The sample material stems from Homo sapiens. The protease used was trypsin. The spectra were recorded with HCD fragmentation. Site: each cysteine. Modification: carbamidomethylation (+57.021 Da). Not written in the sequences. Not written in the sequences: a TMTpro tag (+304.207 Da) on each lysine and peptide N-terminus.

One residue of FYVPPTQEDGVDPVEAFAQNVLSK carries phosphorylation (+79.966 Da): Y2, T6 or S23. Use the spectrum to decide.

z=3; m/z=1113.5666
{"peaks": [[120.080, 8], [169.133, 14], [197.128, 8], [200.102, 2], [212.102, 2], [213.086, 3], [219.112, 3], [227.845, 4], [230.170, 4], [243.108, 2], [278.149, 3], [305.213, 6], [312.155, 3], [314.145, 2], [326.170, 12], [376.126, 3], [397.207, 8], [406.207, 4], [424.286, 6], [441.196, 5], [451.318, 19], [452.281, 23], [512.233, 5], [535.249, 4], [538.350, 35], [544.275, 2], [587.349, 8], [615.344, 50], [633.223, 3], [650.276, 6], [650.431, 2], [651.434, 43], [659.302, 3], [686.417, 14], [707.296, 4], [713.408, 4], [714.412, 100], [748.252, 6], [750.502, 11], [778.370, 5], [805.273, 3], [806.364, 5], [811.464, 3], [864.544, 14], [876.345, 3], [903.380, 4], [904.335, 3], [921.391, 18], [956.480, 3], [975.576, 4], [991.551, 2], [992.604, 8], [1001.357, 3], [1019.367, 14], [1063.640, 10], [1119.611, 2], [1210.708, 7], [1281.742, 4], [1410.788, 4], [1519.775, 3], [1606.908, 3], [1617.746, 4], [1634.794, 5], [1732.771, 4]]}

The observation of b2 at 615.344, b3 at 714.412 and b4 at 811.464 is consistent with T6 and inconsistent with Y2. y2 at 538.350, y3 at 651.434 and y5 at 864.544: consistent with T6, not with S23. Result: site T6, FYVPPT[Phospho]QEDGVDPVEAFAQNVLSK.

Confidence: 99%
Marked peaks: 451.318 [y1]; 538.350 [y2]; 651.434 [y3]; 750.502 [y4]; 864.544 [y5]; 992.604 [y6]; 1063.640 [y7]; 1210.708 [y8]; 1281.742 [y9]; 1410.788 [y10]; 1606.908 [y12]; 452.281 [b1]; 615.344 [b2]; 714.412 [b3]; 811.464 [b4]; 1617.746 [b11]; 1732.771 [b12]; 975.576 [y6-NH3]; 991.551 [b6-H3PO4]; 1119.611 [b7-H3PO4]; 1519.775 [b11-H3PO4]; 1634.794 [b12-H3PO4]; 424.286 [a1]; 587.349 [a2]; 686.417 [a3]; 169.133 [internal VP-CO]; 197.128 [internal VP]; 200.102 [internal AQ]; 213.086 [internal DP]; 219.112 [internal AF]; 243.108 [internal QN]; 312.155 [internal VDP]; 314.145 [internal AQN]; 326.170 [internal PVE]; 376.126 [internal PPT[Phospho]]; 397.207 [internal PVEA]; 441.196 [internal DPVE]; 544.275 [internal PVEAF]; 633.223 [internal PPT[Phospho]QE]; 748.252 [internal PPT[Phospho]QED]; 120.080 [imm(F)]; 305.213 [cleaved tag]